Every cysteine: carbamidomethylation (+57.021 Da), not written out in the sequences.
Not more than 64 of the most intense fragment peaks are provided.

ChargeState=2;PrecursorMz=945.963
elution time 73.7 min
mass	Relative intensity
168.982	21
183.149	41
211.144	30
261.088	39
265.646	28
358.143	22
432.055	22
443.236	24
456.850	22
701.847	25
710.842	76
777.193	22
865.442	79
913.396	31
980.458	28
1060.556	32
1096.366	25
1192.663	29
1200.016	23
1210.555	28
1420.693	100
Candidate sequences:
- MEPLPLTEDPDYKGTGK, good
Calculated mass: 1889.9081 Da; Explained intensity: 63%; From protein: NAD(P)-dependent dehydrogenase (BATR1942_02325, A0ABM5LUN3); Position in protein: 26-42; Measured neutral mass: 1889.911 Da
Fragment ions: 865.442 [y8], 980.458 [y9], 1210.555 [y11], 1420.693 [y13], 710.842 [y13²⁺], 261.088 [b2], 358.143 [b3], 701.847 [y13-H2O²⁺], 183.149 [internal-PL-CO], 211.144 [internal-PL]

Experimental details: The analysed material came from Bacillus atrophaeus ATCC 9372. Shotgun proteomics was used to catalogue the proteome of Bacillus atrophaeus spores, a biological indicator used to test decontamination procedures. Four spore protein samples were analysed. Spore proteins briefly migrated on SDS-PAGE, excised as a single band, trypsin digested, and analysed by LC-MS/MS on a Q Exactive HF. Experimental condition: strain: ATCC 9372; material: spores; extract: SDS-PAGE single band, trypsin digest. Peptides were generated by digestion with trypsin. Which instrument? Q Exactive HF.